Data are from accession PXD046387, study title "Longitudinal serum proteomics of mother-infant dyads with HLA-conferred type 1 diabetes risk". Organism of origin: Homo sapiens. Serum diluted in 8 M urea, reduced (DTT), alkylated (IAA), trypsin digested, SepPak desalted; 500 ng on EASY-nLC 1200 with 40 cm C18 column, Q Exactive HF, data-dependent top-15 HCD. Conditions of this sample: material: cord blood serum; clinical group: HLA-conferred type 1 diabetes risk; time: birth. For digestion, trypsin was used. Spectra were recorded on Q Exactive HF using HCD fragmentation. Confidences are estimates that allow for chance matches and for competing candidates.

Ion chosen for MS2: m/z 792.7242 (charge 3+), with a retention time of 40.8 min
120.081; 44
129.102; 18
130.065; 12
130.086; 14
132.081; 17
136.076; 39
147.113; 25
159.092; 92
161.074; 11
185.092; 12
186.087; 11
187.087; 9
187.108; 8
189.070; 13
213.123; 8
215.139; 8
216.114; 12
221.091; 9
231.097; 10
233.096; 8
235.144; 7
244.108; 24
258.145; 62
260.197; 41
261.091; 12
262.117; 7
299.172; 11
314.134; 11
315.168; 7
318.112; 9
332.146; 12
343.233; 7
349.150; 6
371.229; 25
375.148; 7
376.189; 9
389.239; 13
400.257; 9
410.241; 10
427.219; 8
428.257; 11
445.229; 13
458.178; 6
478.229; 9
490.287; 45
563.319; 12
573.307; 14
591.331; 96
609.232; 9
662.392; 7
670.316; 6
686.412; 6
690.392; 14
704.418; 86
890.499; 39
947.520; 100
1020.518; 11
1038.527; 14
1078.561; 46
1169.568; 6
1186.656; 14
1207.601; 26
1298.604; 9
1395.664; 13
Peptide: SGLLGYVSGFGMEMGWLTTELK [99%]
Monoisotopic mass: 2375.1541 Da; Precursor mass error: -1.4 ppm; Bond coverage: 14 of 21; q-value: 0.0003; Taxon: Homo sapiens; Observed mass: 2375.151 Da; Order taken from the database: S1-L3, G5-F10
Ion assignments: 947.520 is y8, 591.331 is y5, 159.092 is immonium W, 704.418 is y6, 258.145 is b3, 1078.561 is y9, 490.287 is y4, 120.081 is immonium F, 260.197 is y2, 890.499 is y7, 136.076 is immonium Y, 1207.601 is y10, 147.113 is y1, 371.229 is b4, 244.108 is internal GW, 129.102 is y1-H2O, 130.086 is y1-NH3, 1038.527 is b11, 573.307 is b6-H2O, 1395.664 is y12, 389.239 is y3, 189.070 is internal GM, 445.229 is internal LTTE, 216.114 is internal GW-CO, 332.146 is internal TTE, 261.091 is internal ME, 314.134 is internal TTE-H2O, 161.074 is internal GM-CO, 1020.518 is b11-H2O, 410.241 is b5-H2O, 231.097 is internal TE, 221.091 is internal GY, 318.112 is internal GME, 1298.604 is b13, 215.139 is internal LT, 187.108 is internal VS, 233.096 is internal ME-CO, 262.117 is internal GFG, 375.148 is internal MGW, 343.233 is a4, 686.412 is y6-H2O, 349.150 is internal SGFG, 1169.568 is b12